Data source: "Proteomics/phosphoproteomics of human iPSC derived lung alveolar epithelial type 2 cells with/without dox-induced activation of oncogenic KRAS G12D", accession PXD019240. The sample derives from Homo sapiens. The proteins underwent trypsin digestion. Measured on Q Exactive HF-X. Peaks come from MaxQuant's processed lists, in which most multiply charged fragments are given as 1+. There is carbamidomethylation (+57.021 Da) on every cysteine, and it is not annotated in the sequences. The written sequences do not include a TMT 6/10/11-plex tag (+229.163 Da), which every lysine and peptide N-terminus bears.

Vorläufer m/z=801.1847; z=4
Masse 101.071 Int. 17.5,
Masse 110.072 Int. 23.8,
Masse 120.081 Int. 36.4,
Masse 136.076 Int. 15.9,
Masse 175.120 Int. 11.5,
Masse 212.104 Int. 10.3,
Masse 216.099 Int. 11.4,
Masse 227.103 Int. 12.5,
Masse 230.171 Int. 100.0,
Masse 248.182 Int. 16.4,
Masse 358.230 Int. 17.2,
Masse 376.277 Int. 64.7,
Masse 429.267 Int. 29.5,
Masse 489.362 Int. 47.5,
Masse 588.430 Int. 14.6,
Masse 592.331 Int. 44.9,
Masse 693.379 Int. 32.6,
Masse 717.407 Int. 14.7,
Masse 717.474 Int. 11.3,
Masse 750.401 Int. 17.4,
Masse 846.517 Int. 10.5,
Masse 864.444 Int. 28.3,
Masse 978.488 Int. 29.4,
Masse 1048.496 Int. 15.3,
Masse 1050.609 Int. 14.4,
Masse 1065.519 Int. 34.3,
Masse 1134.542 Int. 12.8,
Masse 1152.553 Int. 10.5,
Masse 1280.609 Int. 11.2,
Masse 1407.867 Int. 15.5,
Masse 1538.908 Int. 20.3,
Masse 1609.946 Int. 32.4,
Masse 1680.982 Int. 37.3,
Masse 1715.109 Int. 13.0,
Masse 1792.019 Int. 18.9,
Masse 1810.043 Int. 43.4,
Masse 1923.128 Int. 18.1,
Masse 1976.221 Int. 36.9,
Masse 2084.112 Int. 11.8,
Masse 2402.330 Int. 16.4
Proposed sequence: QAYTGNNSSQIQAAMKGFEEVIK (99%)
Chemical formula: C132[13C]12H232N33[15N]3O43S
Calculated monoisotopic mass: 3200.7108 Da
Share of listed intensity explained: 77%
Backbone bonds with an ion: 20 of 22
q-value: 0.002
Protein: Mitochondrial import receptor subunit TOM70 (TOMM70, O94826)
Position in protein: 448-470
Protein's organism: Homo sapiens
Measured neutral mass: 3200.710 Da
Peak identities: imm Q 101.071; imm F 120.081; imm Y 136.076; internal SQ 216.099; whole tag 230.171; b1 358.230; y1 376.277; b2 429.267; y2 489.362; y3 588.430; b3 592.331; b4 693.379; y4 717.474; b5 750.401; y5 846.517; b6 864.444; b7 978.488; b8-17 1048.496; y7 1050.609; b8 1065.519; b9-18 1134.542; b9 1152.553; b10 1280.609; y8 1407.867; y9 1538.908; y10 1609.946; y11 1680.982; y12-17 1792.019